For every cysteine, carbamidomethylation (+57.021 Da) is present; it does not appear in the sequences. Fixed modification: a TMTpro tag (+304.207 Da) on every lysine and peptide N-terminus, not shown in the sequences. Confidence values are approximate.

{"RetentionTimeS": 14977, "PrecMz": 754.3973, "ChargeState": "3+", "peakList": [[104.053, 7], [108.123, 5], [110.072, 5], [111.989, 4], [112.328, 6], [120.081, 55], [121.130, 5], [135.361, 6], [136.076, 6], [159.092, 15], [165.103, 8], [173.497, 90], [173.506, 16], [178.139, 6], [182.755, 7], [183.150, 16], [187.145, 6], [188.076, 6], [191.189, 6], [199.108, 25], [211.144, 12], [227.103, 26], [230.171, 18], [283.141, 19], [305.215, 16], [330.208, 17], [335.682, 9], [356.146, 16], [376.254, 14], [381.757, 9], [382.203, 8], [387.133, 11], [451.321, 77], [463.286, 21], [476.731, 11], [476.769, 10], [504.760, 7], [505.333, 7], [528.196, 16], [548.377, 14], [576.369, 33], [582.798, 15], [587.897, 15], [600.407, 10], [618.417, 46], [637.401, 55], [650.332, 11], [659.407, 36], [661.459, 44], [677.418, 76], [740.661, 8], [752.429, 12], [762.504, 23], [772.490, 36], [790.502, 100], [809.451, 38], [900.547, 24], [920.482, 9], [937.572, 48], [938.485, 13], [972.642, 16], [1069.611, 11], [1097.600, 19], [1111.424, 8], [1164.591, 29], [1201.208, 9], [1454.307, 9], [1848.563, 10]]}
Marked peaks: imm. F (120.08); imm. W (159.09); int. PE-CO (199.11); int. PE (227.10); cleaved tag (305.22); int. PEE (356.15); b1 (376.25); int. CPE (387.13); y1 (451.32); b2 (463.29); int. PEEGD (528.20); a3 (548.38); b3 (576.37); y7 2+ (582.80); y2 (637.40); b4-H2O (659.41); b4 (677.42); y3 (752.43); b5-H2O (772.49); b5 (790.50); y4 (809.45); y5-H2O (920.48); b6 (937.57); y5 (938.49); a7 (1069.61); b7 (1097.60); y7 (1164.59)
Putative peptide: ASLTLFCPEEGDWK
Conf.: secure, 99%
Elemental formula: C90[13C]14H159N19[15N]4O30S; Monoisotopic mass: 2260.1695 Da; Precursor error: +0.3 ppm; Share of listed intensity explained: 60%; Cleavages seen: 12 of 13; Organism: Mus musculus; Order not fixed by the main ion series: P8-E9
Likely co-fragmented peptide: ISLPGQMTGTPITPLK/3 at m/z 754.78, with b2 (505.33); b3 (618.42); y3 (661.46); y4 (762.50); b6 (900.55); y6 (972.64)

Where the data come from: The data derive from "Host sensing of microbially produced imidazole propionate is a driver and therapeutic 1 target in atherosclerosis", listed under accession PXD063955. The sample under study is from Mus musculus. The study tests whether the microbial metabolite imidazole propionate (ImP) drives atherosclerosis through the imidazoline-1 receptor in myeloid cells. Mouse bone marrow-derived macrophages and embryonic fibroblasts were treated in vitro with or without ImP (10 µM), with or without the receptor antagonist AGN192403, for 3 h, then analysed by proteomics and phosphoproteomics. The peptides come from proteins digested with trypsin. Instrument: Orbitrap Fusion, HCD.